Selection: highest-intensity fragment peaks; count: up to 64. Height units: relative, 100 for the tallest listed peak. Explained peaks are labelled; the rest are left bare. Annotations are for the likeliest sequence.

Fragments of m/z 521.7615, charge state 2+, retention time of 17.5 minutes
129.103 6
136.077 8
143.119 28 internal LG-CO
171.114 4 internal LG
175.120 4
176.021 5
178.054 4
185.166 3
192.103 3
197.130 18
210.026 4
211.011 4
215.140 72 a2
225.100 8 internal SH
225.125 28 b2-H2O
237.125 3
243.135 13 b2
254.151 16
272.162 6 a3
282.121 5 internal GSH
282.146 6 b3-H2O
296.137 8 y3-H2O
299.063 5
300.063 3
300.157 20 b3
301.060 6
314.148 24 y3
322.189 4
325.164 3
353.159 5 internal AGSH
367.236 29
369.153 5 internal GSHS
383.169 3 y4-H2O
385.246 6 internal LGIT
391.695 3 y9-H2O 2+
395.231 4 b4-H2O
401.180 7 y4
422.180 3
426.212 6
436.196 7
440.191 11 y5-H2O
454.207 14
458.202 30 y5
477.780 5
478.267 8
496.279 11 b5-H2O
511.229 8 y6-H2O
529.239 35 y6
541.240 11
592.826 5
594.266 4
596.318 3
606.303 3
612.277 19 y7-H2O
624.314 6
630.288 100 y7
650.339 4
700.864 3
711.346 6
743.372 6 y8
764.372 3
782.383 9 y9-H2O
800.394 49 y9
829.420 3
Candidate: ELGITAGSHSA
Confidence: high, 99%
Mods: none
Elemental formula: C43H71N13O17
Calculated monoisotopic mass: 1041.5091 Da
Precursor mass error: -0.6 ppm
Share of listed intensity explained: 70%
Cleavages seen: 7 of 10
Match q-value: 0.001
Cleavage: one end was not made by the enzyme
Stretches of unproven order: E1-L2, H9-A11

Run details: Organism of origin: Candidatus Kuenenia stuttgartensis. The sample: run type: fraction series; strain: CSTR1; material: cell extract; extract: size exclusion fraction F4 (0.5 mL); fraction: F4. Proteins were proteolysed with trypsin. How were the spectra acquired? On Orbitrap Fusion, using HCD.